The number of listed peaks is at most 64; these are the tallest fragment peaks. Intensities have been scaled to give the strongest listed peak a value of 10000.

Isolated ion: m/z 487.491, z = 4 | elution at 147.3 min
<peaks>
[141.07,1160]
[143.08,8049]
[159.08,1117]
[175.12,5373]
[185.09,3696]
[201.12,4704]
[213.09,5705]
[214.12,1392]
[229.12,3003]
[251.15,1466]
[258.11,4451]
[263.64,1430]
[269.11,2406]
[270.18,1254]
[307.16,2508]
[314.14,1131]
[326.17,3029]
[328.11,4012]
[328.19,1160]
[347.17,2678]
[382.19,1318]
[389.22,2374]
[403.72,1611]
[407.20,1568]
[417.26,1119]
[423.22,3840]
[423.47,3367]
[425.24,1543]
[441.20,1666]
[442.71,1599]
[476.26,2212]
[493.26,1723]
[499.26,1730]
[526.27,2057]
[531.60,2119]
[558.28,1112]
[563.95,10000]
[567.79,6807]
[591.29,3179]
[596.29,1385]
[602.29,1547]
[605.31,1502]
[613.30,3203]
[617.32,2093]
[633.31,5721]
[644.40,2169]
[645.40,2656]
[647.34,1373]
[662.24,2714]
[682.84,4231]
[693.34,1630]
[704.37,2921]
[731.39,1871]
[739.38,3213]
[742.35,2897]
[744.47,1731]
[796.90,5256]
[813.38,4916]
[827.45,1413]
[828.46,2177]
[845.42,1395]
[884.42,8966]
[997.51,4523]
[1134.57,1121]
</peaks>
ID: AADPDLVMHLAAESHVDR (prob. 99%)
Modifications: none
Observed mass: 1945.935 Da
Residues the ladder does not order: V16-D17
What each peak is: {"b2": 143.08, "y1": 175.12, "internal DP-CO": 185.09, "internal DL-CO": 201.12, "internal DP": 213.09, "internal DL": 229.12, "internal HL": 251.15, "b3": 258.11, "y4++": 263.64, "internal MH": 269.11, "y5++": 307.16, "internal PDL": 326.17, "internal DPD": 328.11, "internal DLV": 328.19, "internal MHL": 382.19, "y3": 389.22, "y7++": 407.20, "y15++++": 423.22, "y15++++ 13C": 423.47, "internal PDLV": 425.24, "internal DPDL": 441.20, "y8++": 442.71, "y13+++": 493.26, "y9++": 499.26, "y4": 526.27, "y14+++": 531.60, "y15+++": 563.95, "b11++": 567.79, "y16+++": 602.29, "y5": 613.30, "y11++": 633.31, "y12++": 682.84, "internal PDLVMH": 693.34, "y13++": 739.38, "y6": 742.35, "y14++": 796.90, "b8": 813.38, "y15++": 845.42, "y8": 884.42, "y9": 997.51, "b11": 1134.57}

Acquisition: Digestion was done with trypsin. Acquired on Q Exactive with HCD.